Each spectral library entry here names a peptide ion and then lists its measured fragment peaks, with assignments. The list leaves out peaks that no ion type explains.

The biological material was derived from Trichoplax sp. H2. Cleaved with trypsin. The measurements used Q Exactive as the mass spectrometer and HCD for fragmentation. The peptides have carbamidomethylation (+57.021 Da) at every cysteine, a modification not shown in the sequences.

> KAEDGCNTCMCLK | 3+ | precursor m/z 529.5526
74.061: 12 = y1++,
84.045: 22 = imm(E-H2O),
84.081: 100 = imm(K-NH3),
86.097: 97 = imm(L/I),
87.056: 14 = imm(N),
88.040: 3 = imm(D),
101.108: 3 = a1,
102.055: 9 = imm(E),
129.102: 56 = y1-H2O,
130.086: 16 = y1-NH3,
133.043: 28 = imm(C(cam)),
147.113: 30 = y1,
183.112: 3 = b2-NH3,
260.197: 9 = y2,
329.182: 4 = b3,
420.229: 12 = y3,
444.209: 7 = b4,
452.109: 4 = CMC internal,
501.228: 3 = b5,
551.267: 20 = y4,
661.257: 4 = b6,
711.296: 11 = y5
ID confidence: 99%

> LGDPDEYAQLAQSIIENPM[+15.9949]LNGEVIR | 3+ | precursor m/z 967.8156
136.075: 59 = imm(Y),
171.112: 13 = b2,
173.128: 13 = SI-CO internal,
175.118: 54 = y1,
200.103: 19 = AQ internal,
201.122: 41 = SI internal,
213.159: 15 = VI internal,
215.137: 16 = IE-CO internal,
242.148: 13 = QL internal,
243.134: 14 = IE internal,
244.090: 12 = EN internal,
245.095: 37 = PM[+15.9949] internal,
286.138: 18 = b3,
313.186: 11 = AQL internal,
522.779: 100 = y9++,
573.332: 17 = y5,
687.380: 17 = y6,
790.322: 36 = b7,
800.456: 48 = y7,
980.549: 93 = y9-CH4SO,
989.420: 42 = b9,
1044.544: 85 = y9,
1102.514: 46 = b10,
1158.578: 20 = y10,
1173.539: 17 = b11,
1287.635: 15 = y11,
1288.649: 18 = y11 isotope,
1336.712: 16 = y12-CH4SO,
1370.634: 35 = b13-H2O,
1400.716: 18 = y12
ID confidence: 99%

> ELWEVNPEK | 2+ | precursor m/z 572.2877
84.045: 19 = imm(E-H2O),
84.081: 16 = imm(K-NH3),
86.097: 100 = imm(L/I),
87.056: 6 = imm(N),
102.055: 6 = a1,
129.102: 21 = y1-H2O,
130.086: 9 = y1-NH3,
147.113: 19 = y1,
159.091: 30 = imm(W),
215.138: 22 = a2,
225.123: 5 = b2-H2O,
243.133: 5 = b2,
373.207: 12 = y3,
411.202: 2 = b3-H2O,
442.708: 4 = y7-NH3++,
487.247: 4 = y4,
586.316: 6 = y5,
715.361: 11 = y6,
901.436: 6 = y7
ID confidence: 99%